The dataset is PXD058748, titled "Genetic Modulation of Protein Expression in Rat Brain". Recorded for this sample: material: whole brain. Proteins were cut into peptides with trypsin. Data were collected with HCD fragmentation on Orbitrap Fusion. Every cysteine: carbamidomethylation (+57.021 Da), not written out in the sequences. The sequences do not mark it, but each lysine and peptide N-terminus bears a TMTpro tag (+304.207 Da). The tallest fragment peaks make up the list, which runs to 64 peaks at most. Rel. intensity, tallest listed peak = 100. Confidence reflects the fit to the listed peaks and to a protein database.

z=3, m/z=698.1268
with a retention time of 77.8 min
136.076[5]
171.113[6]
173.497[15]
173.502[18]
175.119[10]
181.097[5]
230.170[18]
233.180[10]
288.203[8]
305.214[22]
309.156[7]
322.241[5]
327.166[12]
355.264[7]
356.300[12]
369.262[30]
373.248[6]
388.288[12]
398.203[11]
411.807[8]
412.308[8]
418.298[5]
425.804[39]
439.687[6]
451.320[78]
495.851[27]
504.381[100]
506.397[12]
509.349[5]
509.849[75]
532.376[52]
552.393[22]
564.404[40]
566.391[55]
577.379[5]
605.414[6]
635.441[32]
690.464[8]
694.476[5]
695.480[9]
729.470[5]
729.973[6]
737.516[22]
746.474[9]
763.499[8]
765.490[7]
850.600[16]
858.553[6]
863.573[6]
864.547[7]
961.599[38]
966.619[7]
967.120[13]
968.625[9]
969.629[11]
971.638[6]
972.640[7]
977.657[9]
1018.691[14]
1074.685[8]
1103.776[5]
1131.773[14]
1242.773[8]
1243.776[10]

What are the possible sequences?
{"KLPALPTQALK": "99%"}

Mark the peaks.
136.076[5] n/a
171.113[6] n/a
173.497[15] n/a
173.502[18] n/a
175.119[10] n/a
181.097[5] n/a
230.170[18] n/a
233.180[10] n/a
288.203[8] n/a
305.214[22] intact tag
309.156[7] int PTQ-H2O
322.241[5] n/a
327.166[12] int PTQ
355.264[7] n/a
356.300[12] n/a
369.262[30] b1^2
373.248[6] n/a
388.288[12] n/a
398.203[11] int PTQA
411.807[8] n/a
412.308[8] n/a
418.298[5] n/a
425.804[39] b2^2
439.687[6] n/a
451.320[78] y1
495.851[27] n/a
504.381[100] n/a
506.397[12] n/a
509.349[5] n/a
509.849[75] b4^2
532.376[52] n/a
552.393[22] n/a
564.404[40] y2
566.391[55] b5^2
577.379[5] n/a
605.414[6] n/a
635.441[32] y3
690.464[8] n/a
694.476[5] n/a
695.480[9] n/a
729.470[5] b8^2
729.973[6] b8^2 iso1
737.516[22] b1
746.474[9] y4-NH3
763.499[8] y4
765.490[7] n/a
850.600[16] b2
858.553[6] n/a
863.573[6] n/a
864.547[7] y5
961.599[38] y6
966.619[7] n/a
967.120[13] n/a
968.625[9] n/a
969.629[11] n/a
971.638[6] n/a
972.640[7] n/a
977.657[9] n/a
1018.691[14] b4
1074.685[8] y7
1103.776[5] a5
1131.773[14] b5
1242.773[8] y9
1243.776[10] y9 iso1

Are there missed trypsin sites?
The chain stayed uncut after K1, which makes 1.

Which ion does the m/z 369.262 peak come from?
m/z: 369.262 | Ion: b1^2 | Description: the first residue (K), charge 2+

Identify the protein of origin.
FERM domain containing 4A (Frmd4a, A0A8I6AR03), residues 198 to 208 (shared; other genes: 1).